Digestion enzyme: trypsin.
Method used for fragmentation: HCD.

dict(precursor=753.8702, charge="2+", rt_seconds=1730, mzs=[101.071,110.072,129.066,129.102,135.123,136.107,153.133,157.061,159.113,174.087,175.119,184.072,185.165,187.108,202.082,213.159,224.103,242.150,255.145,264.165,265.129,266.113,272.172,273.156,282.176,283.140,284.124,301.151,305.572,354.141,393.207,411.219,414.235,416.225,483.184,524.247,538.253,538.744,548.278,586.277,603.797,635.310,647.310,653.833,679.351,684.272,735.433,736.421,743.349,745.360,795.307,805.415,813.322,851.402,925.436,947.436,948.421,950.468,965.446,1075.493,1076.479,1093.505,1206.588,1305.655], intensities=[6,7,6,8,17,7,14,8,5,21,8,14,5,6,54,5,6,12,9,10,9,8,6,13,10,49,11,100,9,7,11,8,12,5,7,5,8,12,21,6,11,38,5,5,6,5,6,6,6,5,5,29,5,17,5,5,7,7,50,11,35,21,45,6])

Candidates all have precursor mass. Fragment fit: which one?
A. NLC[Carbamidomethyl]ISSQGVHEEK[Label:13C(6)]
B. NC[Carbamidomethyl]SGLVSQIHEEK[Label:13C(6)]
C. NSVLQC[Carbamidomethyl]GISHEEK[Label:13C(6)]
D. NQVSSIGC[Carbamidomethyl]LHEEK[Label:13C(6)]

Answer: C

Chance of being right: 0.99
Peak labels: imm Q 101.071; imm H 110.072; y1-H2O 135.123; y1-NH3 136.107; y1 153.133; int SV-CO 159.113; a2 174.087; b2-H2O 184.072; int VL-CO 185.165; int SV 187.108; b2 202.082; int VL 213.159; int LQ 242.150; y2-H2O 264.165; a3 273.156; y2 282.176; b3-H2O 283.140; b3-NH3 284.124; b3 301.151; int SHE 354.141; y3-H2O 393.207; y3 411.219; b4 414.235; int SHEE 483.184; y9-H2O²⁺ 538.253; y9-NH3²⁺ 538.744; y4 548.278; y10²⁺ 603.797; y5 635.310; p-NH3²⁺ 745.360; y7 805.415; y8-H2O 947.436; y8-NH3 948.421; y8 965.446; y9-H2O 1075.493; y9-NH3 1076.479; y9 1093.505; y10 1206.588; y11 1305.655